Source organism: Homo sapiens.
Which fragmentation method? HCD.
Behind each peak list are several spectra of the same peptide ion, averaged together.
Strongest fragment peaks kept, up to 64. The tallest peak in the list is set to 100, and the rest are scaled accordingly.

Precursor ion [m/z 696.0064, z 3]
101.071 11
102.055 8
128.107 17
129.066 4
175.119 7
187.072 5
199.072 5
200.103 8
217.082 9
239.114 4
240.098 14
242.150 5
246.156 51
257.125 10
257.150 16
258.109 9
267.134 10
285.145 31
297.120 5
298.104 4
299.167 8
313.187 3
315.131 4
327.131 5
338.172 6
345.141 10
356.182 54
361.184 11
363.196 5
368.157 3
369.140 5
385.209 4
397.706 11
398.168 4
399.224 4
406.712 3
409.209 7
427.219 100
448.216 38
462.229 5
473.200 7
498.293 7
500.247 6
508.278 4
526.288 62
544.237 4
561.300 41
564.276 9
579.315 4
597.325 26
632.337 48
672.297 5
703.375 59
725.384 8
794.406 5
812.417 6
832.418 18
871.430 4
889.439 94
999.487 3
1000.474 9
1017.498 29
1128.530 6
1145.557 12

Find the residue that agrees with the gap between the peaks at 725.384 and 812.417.
Observed difference: 87.033. Matching residue: serine (S). Residue mass: 87.032.

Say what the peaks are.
[(175.119, "y1"), (246.156, "y2"), (361.184, "y3"), (448.216, "y4"), (561.300, "y5"), (632.337, "y6"), (703.375, "y7"), (832.418, "y8"), (889.439, "y9"), (1017.498, "y10"), (1145.557, "y11"), (285.145, "b2"), (356.182, "b3"), (427.219, "b4"), (526.288, "b5"), (597.325, "b6"), (725.384, "b7"), (812.417, "b8"), (871.430, "y9-H2O"), (999.487, "y10-H2O"), (1000.474, "y10-NH3"), (500.247, "y10-H2O^2"), (1128.530, "y11-NH3"), (564.276, "y11-H2O^2"), (267.134, "b2-H2O"), (338.172, "b3-H2O"), (409.209, "b4-H2O"), (508.278, "b5-H2O"), (579.315, "b6-H2O"), (794.406, "b8-H2O"), (128.107, "a1"), (257.150, "a2"), (399.224, "a4"), (498.293, "a5"), (187.072, "GE internal"), (199.072, "SE-H2O internal"), (200.103, "AQ internal"), (217.082, "SE internal"), (240.098, "EQ-H2O internal"), (242.150, "AAV internal"), (257.125, "QQ internal"), (258.109, "EQ internal"), (297.120, "QGE-H2O internal"), (299.167, "VAQ internal"), (313.187, "AAVA internal"), (315.131, "QGE internal"), (327.131, "QSE-H2O internal"), (345.141, "QSE internal"), (385.209, "EAAL internal"), (473.200, "QSEQ internal"), (101.071, "Imm-Q"), (102.055, "Imm-E")]

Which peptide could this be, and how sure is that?
[Acetyl]-LEAAVAQSEQQGEAALSDAR [0.99]